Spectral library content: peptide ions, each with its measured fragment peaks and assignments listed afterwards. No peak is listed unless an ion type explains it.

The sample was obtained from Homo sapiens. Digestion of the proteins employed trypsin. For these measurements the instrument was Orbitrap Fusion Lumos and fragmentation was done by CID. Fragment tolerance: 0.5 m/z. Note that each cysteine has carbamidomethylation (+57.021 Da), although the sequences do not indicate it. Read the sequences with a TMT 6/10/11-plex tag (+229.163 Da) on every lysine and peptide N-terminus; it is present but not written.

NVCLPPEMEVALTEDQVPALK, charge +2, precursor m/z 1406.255
443.20 Th, 9 [b2]
489.32 Th, 6 [y2]
575.29 Th, 15 [a3]
603.28 Th, 44 [b3]
604.28 Th, 18 [b3 iso1]
657.39 Th, 100 [y4]
658.41 Th, 39 [y4 iso1]
688.37 Th, 19 [a4]
716.32 Th, 69 [b4]
717.42 Th, 33 [b4 iso1]
756.45 Th, 8 [y5]
867.58 Th, 19 [y6-NH3]
868.55 Th, 9 [y6-NH3 iso1]
884.56 Th, 24 [y6]
885.62 Th, 15 [y6 iso1]
999.54 Th, 13 [y7]
1039.51 Th, 16 [b7]
1040.54 Th, 11 [b7 iso1]
1105.60 Th, 7 [y18(2+)]
1128.68 Th, 8 [y8]
1129.56 Th, 6 [y8 iso1]
1170.57 Th, 8 [b8]
1229.58 Th, 20 [y9]
1230.54 Th, 19 [y9 iso1]
1299.62 Th, 18 [b9]
1300.66 Th, 15 [b9 iso1]
1342.72 Th, 22 [y10]
1343.81 Th, 16 [y10 iso1]
1413.85 Th, 6 [y11]
1414.76 Th, 7 [y11 iso1]
1469.73 Th, 13 [b11]
1582.75 Th, 17 [b12]
1772.93 Th, 8 [y14]
1812.82 Th, 9 [b14]
1813.83 Th, 11 [b14 iso1]
1927.87 Th, 15 [b15]
Confidence: 99%

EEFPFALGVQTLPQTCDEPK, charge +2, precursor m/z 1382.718
473.33 Th, 20 [y2]
474.35 Th, 5 [y2 iso1]
488.24 Th, 11 [b2]
584.36 Th, 13 [y3-H2O]
602.37 Th, 20 [y3]
603.31 Th, 6 [y3 iso1]
607.32 Th, 5 [a3]
635.34 Th, 18 [b3]
636.30 Th, 6 [b3 iso1]
877.47 Th, 5 [y5]
879.51 Th, 15 [b5]
880.59 Th, 6 [b5 iso1]
950.58 Th, 26 [b6]
951.67 Th, 17 [b6 iso1]
978.52 Th, 9 [y6]
1063.59 Th, 22 [b7]
1120.59 Th, 12 [b8]
1203.66 Th, 100 [y8]
1219.73 Th, 21 [b9]
1316.68 Th, 11 [y9]
1347.74 Th, 14 [b10]
1348.76 Th, 13 [b10 iso1]
1417.73 Th, 11 [y10]
1418.74 Th, 11 [y10 iso1]
1430.76 Th, 7 [b11-H2O]
1448.80 Th, 12 [b11]
1528.79 Th, 11 [y11-NH3]
1529.83 Th, 11 [y11-NH3 iso1]
1543.89 Th, 22 [b12-H2O]
1544.88 Th, 29 [b12-NH3]
1545.82 Th, 17 [y11]
1546.80 Th, 15 [y11 iso1]
1561.92 Th, 35 [b12]
1644.90 Th, 5 [y12]
1701.83 Th, 20 [y13]
1814.90 Th, 7 [y14]
1885.99 Th, 5 [y15]
Confidence: 99%

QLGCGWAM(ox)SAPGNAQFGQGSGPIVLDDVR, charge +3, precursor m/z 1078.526
504.18 Th, 6 [y4]
617.35 Th, 19 [y5]
618.28 Th, 6 [y5 iso1]
716.34 Th, 11 [y6]
717.25 Th, 6 [y6 iso1]
730.64 Th, 6 [y14(2+)]
794.48 Th, 4 [y15(2+)]
824.14 Th, 12 [b14(2+)]
829.90 Th, 4 [y16(2+)]
888.06 Th, 6 [b15(2+)]
926.58 Th, 16 [y8]
931.47 Th, 14 [b6]
932.32 Th, 6 [b6 iso1]
955.14 Th, 11 [y19-H2O(2+)]
961.95 Th, 20 [b16(2+)]
963.79 Th, 61 [y19(2+)]
983.62 Th, 21 [y9]
984.59 Th, 12 [y9 iso1]
999.74 Th, 10 [y20(2+)]
1002.55 Th, 13 [b7]
1003.42 Th, 5 [b7 iso1]
1116.78 Th, 4 [y22(2+)]
1127.63 Th, 22 [y11]
1128.52 Th, 12 [y11 iso1]
1149.60 Th, 10 [b8]
1150.72 Th, 6 [b8 iso1]
1307.63 Th, 100 [b10]
1308.64 Th, 88 [b10 iso1]
1312.68 Th, 18 [y13]
1313.64 Th, 10 [y13 iso1]
1459.80 Th, 9 [y14]
1460.76 Th, 6 [y14 iso1]
1575.74 Th, 6 [b13]
1576.78 Th, 4 [b13 iso1]
1926.89 Th, 5 [y19]
Confidence: 99%